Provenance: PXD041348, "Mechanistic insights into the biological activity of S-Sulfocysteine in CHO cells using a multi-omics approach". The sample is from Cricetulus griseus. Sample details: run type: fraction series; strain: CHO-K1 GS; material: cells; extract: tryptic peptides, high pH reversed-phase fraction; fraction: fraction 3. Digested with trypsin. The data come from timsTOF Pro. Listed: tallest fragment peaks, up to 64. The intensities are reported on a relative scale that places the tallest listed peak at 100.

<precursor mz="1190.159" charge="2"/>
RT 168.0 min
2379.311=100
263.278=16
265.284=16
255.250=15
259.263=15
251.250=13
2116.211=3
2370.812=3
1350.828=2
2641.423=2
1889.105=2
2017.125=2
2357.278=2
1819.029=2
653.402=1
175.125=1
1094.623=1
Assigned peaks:
* 2379.311 = precursor+
Candidate: (tmtpro)-ALSEIAGLTLPYDTLDQVR, uncertain, 60%
Neutral mass: 2378.303 Da